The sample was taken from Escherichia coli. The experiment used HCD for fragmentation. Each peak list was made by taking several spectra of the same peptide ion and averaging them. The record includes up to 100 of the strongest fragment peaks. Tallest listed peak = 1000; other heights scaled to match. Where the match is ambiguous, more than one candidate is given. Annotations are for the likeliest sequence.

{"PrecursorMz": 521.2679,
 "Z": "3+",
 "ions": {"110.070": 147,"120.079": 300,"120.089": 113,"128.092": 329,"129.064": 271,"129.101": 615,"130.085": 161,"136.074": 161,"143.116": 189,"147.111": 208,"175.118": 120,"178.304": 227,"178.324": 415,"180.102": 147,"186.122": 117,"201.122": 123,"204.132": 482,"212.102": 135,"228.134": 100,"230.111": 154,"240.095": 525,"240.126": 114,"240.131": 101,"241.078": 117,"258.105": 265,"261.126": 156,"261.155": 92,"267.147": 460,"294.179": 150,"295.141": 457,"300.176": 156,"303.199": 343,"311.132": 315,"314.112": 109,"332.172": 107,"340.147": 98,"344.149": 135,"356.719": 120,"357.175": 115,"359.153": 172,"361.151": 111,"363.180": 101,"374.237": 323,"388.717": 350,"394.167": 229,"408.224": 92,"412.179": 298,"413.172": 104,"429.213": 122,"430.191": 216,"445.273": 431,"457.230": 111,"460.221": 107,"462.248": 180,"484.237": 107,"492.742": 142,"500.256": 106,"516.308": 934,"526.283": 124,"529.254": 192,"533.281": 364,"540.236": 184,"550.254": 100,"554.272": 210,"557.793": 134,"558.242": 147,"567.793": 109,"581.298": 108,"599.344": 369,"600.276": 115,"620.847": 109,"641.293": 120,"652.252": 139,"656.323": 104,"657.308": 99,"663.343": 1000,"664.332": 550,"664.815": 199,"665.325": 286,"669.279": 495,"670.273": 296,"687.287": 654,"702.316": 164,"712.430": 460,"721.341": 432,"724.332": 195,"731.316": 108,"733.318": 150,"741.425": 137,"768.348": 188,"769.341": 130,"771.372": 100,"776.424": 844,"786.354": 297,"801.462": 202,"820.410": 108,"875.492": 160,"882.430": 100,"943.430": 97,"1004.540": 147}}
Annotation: 129.101 y1-H2O, 130.085 y1-NH3, 147.111 y1, 186.122 y2-H2O, 204.132 y2, 228.134 internal-AVG, 230.111 a2, 240.095 b2-H2O, 241.078 b2-NH3, 258.105 b2, 261.126 internal-LM(+15.99), 300.176 y7-CH4SO++, 303.199 y3, 311.132 b3-H2O, 332.172 y7++, 356.719 y8-CH4SO++, 357.175 internal-QEV, 359.153 internal-TQE, 361.151 internal-M(+15.99)AAA, 374.237 y4, 388.717 y8++, 412.179 b4-H2O, 430.191 b4, 445.273 y5, 516.308 y6, 540.236 b5-H2O, 557.793 y11-H2O++, 558.242 b5, 599.344 y7-CH4SO, 663.343 y7, 669.279 b6-H2O, 670.273 b6-H2O isotope, 687.287 b6, 712.430 y8-CH4SO, 768.348 b7-H2O, 769.341 b7-H2O isotope, 776.424 y8, 786.354 b7, 875.492 y9, 1004.540 y10
Plausible peptides:
  EQATQEVLM(+15.99)AAAVGK | confident, 99%
Mods: oxidation on M9
Matched intensity: 54%
Species: Escherichia coli
Stretches of unproven order: E1-Q2, A3-T4